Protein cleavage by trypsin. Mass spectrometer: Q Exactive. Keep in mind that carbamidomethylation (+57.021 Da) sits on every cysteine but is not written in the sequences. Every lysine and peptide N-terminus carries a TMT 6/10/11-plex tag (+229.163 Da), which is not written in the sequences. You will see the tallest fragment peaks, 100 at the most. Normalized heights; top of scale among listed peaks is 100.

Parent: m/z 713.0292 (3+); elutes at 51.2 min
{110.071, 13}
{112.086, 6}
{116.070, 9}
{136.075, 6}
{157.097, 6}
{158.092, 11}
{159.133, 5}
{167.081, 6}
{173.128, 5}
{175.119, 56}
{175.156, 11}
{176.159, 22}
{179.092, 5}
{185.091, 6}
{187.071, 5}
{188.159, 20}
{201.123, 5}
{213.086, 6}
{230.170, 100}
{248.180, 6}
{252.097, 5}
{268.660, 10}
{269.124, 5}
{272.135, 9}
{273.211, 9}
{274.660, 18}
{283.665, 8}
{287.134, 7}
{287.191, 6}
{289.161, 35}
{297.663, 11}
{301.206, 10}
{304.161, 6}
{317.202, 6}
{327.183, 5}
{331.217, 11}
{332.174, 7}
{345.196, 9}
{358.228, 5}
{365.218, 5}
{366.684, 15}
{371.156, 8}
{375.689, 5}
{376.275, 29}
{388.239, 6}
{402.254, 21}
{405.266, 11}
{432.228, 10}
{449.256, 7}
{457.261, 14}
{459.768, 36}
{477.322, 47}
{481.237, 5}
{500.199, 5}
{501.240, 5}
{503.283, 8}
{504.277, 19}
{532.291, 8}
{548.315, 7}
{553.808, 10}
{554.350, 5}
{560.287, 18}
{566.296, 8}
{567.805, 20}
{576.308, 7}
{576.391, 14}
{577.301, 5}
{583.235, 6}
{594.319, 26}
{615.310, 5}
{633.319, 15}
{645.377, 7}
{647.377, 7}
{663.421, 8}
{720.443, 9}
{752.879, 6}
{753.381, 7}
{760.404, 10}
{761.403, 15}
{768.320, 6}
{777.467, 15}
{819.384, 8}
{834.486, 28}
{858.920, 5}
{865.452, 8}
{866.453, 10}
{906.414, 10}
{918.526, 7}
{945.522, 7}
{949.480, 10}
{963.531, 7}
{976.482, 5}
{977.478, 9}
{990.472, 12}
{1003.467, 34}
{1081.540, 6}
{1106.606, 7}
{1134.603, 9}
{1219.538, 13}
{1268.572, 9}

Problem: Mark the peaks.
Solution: y1 +R (175.119), y2 +E (304.161), y4 +TV (504.277), y5 +E (633.319), y7 +GE (819.384), y8 +S (906.414), y9 +P (1003.467), y11 +SE (1219.538), b1 +T (331.217), b3²⁺ +KD (402.254), b4 +D (918.526), b4²⁺ (459.768), b5²⁺ +S (503.283), b6 +E (1134.603), b6²⁺ (567.805), b10²⁺ (752.879), y1-NH3 (158.092), y2-NH3 (287.134), y5-H2O (615.310), b12-H2O²⁺ (858.920), a6 (1106.606), int(EPSG) (371.156), int(PSGEE) (500.199), immonium R-NH3 (112.086), tag ion (230.170), b10²⁺ iso1 (753.381)

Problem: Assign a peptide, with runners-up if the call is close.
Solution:
1. TKDDSEPSGEETVER (almost certain)

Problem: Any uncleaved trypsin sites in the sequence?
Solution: n = 1; after K2.

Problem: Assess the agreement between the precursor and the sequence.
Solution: Compared with the calculated m/z (713.0269), the error amounts to +3.3 ppm.

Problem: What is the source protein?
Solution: Inositol 1,4,5-triphosphate receptor associated 2 (IRAG2, Q12912), residues 440 to 454.